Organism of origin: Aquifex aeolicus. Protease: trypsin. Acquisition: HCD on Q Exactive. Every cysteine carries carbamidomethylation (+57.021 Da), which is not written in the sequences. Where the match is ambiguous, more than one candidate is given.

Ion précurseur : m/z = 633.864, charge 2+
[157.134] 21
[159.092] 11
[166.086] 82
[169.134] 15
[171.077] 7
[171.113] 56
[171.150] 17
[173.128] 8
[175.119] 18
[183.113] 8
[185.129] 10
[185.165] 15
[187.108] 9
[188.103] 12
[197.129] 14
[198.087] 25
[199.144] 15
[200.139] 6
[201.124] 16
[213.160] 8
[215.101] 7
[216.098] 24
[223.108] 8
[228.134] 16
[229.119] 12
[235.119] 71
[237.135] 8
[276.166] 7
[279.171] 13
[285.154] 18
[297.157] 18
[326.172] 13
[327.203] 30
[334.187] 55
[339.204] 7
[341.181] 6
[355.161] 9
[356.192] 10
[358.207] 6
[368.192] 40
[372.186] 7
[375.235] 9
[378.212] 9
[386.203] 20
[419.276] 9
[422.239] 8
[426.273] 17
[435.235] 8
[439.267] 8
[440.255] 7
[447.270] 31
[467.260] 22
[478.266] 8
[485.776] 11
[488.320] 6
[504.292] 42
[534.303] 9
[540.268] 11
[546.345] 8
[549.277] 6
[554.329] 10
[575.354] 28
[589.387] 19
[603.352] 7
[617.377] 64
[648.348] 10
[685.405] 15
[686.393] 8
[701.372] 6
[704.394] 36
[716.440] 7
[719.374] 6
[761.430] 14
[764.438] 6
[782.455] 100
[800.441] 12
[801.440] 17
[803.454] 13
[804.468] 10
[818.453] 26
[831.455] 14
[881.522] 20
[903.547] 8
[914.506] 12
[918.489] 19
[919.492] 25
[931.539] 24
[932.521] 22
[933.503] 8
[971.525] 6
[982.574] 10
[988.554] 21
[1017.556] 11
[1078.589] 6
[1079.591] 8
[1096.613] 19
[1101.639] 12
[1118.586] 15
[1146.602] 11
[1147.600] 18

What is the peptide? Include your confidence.
GINTVPHVIGLF
Posterior probability: 99%

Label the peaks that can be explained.
166.086 [y1], 171.113 [b2], 279.171 [y2], 285.154 [b3], 334.187 [internal-VPH], 358.207 [a4], 368.192 [b4-H2O], 386.203 [b4], 435.235 [internal-TVPH], 447.270 [internal-PHVI], 467.260 [b5-H2O], 485.776 [b10-H2O++], 504.292 [internal-PHVIG], 617.377 [internal-PHVIGL], 685.405 [y6], 701.372 [b7-H2O], 719.374 [b7], 782.455 [y7], 800.441 [b8-H2O], 818.453 [b8], 881.522 [y8], 903.547 [a9], 914.506 [b9-NH3], 931.539 [b9], 971.525 [b10-NH3], 982.574 [y9], 988.554 [b10], 1078.589 [y10-H2O], 1079.591 [y10-NH3], 1096.613 [y10], 1101.639 [b11]

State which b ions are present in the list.
b2, b3, b4, b7, b8, b9, b10 and b11.

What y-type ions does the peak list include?
y1, y2, y6, y7, y8, y9 and y10.

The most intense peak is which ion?
That peak, m/z 782.455, is y7: the last 7 residues (PHVIGLF), charge 1+.

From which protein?
5-methyltetrahydropteroyltriglutamate--homocysteine methyltransferase (metE, O67606), residues 141 to 152.